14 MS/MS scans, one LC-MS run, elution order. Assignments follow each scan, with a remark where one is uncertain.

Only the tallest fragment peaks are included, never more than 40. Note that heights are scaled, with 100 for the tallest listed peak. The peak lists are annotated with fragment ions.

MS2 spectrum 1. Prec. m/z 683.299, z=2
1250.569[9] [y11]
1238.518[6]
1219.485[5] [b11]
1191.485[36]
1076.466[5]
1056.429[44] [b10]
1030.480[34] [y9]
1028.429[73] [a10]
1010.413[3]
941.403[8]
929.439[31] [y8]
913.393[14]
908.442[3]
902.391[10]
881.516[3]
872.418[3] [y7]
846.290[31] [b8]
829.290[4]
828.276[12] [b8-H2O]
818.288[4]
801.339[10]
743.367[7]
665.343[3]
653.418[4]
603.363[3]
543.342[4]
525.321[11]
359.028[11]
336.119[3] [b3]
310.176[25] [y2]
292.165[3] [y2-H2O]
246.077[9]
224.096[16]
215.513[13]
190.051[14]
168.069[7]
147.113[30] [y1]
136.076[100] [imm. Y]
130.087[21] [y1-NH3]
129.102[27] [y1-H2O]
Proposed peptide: DGYTGENSPLYK plus a sodium ion in place of a proton (+21.982 Da), site not determined
Confidence: fairly high, 90%

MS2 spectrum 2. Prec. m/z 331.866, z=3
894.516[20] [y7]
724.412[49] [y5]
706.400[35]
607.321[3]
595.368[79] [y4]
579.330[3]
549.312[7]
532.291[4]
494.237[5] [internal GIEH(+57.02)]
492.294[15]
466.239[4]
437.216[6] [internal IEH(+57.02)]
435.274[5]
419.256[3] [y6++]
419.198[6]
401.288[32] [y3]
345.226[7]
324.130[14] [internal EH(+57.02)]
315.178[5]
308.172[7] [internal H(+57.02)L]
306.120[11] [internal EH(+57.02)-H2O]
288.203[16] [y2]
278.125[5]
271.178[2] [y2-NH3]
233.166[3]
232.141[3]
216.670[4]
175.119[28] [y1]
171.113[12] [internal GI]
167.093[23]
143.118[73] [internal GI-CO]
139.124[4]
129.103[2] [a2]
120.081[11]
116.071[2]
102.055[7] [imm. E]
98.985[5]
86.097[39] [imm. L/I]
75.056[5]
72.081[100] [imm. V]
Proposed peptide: VGIEH(+57.02)LLR
Confidence: medium, 75%
Also possible: none of these (very low, 25%)

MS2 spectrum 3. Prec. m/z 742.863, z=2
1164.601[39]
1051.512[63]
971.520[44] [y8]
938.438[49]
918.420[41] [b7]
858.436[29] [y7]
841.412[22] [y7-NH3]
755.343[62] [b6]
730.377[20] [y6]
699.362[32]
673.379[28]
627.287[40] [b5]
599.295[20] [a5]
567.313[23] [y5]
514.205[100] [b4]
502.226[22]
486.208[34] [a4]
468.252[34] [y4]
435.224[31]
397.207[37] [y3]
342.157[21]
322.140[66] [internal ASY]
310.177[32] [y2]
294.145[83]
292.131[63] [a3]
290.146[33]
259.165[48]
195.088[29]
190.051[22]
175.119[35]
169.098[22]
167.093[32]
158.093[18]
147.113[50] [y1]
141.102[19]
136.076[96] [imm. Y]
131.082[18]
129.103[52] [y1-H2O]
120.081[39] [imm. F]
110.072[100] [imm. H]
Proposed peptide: DFGH(+57.02)IQYVASYK
Confidence: low, 45%
Also possible: (+57.02)-DFGHIQYVASYK (very low, 20%); none of these (very low, 35%)
The site of the modification is ambiguous.

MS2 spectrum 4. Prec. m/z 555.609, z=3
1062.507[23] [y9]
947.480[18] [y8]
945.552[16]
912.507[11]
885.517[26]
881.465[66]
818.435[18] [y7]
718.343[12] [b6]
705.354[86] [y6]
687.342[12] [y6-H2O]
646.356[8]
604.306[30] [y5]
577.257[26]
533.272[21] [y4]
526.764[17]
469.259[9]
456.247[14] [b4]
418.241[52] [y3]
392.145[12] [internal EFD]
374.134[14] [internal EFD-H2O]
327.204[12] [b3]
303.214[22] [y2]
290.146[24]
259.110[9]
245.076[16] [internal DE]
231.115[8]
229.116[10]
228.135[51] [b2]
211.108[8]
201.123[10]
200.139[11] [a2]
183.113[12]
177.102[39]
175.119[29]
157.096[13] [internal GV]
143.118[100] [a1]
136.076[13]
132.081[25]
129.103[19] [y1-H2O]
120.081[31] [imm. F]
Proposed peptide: (+57.02)-LGVEFDEITADDRK
Confidence: medium, 75%
Also possible: none of these (very low, 25%)

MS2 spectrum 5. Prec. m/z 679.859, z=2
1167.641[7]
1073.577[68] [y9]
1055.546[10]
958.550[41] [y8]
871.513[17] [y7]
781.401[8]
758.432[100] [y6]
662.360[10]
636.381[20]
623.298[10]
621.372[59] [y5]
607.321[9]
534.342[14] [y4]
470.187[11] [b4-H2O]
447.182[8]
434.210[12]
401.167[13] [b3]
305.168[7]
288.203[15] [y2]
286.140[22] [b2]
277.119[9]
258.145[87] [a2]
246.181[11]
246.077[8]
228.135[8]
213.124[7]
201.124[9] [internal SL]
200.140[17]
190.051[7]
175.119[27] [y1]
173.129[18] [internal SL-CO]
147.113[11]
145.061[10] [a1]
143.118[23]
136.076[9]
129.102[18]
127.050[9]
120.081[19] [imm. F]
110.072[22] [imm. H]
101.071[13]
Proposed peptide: (+57.02)-DLDSLHSFVLR
Confidence: medium, 65%
Also possible: none of these (very low, 35%)

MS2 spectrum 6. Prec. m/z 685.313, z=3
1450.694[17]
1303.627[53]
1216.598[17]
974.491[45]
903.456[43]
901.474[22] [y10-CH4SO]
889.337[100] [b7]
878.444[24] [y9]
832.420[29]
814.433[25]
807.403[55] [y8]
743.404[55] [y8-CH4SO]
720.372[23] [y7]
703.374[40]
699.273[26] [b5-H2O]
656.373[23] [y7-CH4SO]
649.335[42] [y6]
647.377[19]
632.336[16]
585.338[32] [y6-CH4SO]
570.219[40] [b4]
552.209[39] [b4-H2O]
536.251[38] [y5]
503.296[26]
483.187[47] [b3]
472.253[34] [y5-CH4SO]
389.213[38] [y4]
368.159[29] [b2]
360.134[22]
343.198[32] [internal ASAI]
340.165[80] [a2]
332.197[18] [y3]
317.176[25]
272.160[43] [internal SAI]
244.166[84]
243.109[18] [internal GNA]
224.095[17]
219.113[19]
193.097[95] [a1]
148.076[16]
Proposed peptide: (+57.02)-YFDSFGDLSSASAIM(+15.99)GNAK
Confidence: medium, 75%
Also possible: none of these (very low, 25%)

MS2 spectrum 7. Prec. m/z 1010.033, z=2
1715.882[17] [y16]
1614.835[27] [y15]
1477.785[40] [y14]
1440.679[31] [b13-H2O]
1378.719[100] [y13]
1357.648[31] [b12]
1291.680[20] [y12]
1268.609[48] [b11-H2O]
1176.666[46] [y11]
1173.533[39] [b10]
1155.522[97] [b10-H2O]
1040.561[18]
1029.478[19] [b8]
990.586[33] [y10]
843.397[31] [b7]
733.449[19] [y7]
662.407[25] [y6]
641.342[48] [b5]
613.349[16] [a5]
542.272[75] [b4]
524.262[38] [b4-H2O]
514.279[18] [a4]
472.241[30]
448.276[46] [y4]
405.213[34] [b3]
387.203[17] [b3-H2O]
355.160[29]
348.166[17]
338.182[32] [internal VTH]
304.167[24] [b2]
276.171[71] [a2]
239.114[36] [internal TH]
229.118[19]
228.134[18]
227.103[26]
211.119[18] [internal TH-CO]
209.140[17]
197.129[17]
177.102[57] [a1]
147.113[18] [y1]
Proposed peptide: (+57.02)-FVTHVSDWGSLATISTIK
Confidence: medium, 70%
Also possible: none of these (very low, 30%)

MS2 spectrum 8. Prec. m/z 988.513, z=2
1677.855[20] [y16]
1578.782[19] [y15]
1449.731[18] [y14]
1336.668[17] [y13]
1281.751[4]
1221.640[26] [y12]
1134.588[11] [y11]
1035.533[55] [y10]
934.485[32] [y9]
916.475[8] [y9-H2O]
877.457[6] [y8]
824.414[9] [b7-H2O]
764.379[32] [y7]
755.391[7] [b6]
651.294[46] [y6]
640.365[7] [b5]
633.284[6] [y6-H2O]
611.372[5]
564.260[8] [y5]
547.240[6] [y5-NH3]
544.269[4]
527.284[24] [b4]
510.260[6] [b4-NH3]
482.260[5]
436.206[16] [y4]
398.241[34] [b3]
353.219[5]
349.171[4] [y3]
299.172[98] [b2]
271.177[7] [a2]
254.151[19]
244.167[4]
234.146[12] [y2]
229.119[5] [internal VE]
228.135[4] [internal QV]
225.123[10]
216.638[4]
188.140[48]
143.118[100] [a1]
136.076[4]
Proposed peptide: (+57.02)-LQVELDSVTGLLSQSDSK
Confidence: medium, 65%
Also possible: none of these (very low, 35%)

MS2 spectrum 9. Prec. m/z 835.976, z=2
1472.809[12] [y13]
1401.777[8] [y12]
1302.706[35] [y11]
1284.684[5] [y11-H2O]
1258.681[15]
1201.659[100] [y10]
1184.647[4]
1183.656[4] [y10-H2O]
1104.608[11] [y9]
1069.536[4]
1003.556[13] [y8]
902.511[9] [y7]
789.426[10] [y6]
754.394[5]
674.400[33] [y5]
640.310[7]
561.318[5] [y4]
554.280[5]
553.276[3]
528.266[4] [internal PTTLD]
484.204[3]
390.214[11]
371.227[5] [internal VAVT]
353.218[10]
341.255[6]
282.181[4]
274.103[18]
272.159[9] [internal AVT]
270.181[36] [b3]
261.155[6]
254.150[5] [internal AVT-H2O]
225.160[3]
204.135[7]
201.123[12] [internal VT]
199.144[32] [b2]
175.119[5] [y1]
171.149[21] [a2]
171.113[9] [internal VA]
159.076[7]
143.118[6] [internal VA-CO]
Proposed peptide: VVAVTPTTLDLSWLR
Confidence: high, 99%
Mods: none; Monoisotopic mass: 1669.9403 Da

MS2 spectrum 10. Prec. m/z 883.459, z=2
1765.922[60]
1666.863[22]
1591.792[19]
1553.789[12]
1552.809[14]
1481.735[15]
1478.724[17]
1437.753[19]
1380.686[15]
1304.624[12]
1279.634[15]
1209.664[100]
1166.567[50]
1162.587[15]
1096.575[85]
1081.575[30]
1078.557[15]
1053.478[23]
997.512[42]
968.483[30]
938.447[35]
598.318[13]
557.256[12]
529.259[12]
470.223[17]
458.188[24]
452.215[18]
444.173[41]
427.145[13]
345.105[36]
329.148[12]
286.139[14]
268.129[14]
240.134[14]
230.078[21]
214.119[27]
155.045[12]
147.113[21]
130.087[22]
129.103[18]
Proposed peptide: no reliable match

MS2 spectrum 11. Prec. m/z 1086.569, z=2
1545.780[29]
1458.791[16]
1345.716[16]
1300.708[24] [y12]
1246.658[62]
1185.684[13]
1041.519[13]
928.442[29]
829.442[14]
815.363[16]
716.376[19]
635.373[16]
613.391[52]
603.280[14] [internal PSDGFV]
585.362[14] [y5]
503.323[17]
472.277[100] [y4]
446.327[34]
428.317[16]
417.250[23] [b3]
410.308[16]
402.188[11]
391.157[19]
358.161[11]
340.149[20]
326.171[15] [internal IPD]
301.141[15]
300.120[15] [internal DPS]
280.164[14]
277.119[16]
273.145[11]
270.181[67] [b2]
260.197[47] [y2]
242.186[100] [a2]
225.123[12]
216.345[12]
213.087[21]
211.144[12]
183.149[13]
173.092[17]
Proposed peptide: (+57.02)-IVFENPDPSDGFVLIPDLK
Confidence: low, 40%
Also possible: none of these (low, 60%)

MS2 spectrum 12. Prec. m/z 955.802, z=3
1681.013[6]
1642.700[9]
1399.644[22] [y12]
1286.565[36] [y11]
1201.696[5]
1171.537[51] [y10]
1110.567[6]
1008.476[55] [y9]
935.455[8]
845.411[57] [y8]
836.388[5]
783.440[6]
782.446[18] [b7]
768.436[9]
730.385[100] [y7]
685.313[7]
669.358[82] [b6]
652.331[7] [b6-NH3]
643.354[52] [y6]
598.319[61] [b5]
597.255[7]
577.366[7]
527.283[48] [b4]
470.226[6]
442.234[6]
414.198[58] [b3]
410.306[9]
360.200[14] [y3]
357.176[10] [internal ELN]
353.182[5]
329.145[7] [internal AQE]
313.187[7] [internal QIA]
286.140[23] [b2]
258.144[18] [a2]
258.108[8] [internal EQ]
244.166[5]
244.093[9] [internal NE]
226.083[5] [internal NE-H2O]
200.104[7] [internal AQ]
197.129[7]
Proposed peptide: (+57.02)-VEQIAAIAQELNELDYYDSPSVNAR
Confidence: medium, 75%
Also possible: none of these (very low, 25%)

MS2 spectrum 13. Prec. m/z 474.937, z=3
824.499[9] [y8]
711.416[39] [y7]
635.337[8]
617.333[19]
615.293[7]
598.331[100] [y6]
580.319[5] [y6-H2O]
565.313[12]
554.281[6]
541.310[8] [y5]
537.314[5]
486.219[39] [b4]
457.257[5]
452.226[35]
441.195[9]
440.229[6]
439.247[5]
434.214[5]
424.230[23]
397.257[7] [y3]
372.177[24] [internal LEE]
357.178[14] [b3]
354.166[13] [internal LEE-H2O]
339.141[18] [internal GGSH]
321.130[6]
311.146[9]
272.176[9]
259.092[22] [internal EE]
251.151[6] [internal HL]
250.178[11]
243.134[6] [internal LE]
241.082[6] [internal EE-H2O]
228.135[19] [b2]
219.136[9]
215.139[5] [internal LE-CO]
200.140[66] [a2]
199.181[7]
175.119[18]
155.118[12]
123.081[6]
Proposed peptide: (+57.02)-GLEELLIGGSHLK
Confidence: medium, 75%
Also possible: none of these (very low, 25%)

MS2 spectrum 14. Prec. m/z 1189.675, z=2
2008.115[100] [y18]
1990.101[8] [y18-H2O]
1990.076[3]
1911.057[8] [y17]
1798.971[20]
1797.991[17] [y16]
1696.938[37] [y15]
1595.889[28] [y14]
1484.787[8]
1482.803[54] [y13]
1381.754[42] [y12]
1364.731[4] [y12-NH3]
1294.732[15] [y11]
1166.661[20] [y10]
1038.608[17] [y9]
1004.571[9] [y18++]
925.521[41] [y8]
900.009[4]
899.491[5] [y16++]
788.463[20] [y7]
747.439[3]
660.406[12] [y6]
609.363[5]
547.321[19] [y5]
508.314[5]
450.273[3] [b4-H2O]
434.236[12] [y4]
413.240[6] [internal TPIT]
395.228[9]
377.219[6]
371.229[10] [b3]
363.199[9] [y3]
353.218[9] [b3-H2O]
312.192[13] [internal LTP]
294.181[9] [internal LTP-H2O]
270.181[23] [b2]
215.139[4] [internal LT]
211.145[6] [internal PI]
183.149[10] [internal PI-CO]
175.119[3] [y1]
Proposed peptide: (+43.01)-LLTPITTLTSQQIHQILASTR
Confidence: medium, 80%
Also possible: none of these (very low, 20%)

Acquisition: In terms of species, the sample is from Mus musculus. Recorded for this sample: strain: C57BL/6; material: knee joint cartilage; health: osteoarthritis (anterior cruciate ligament transection). Digested with trypsin. What were the spectra measured on? Q Exactive HF.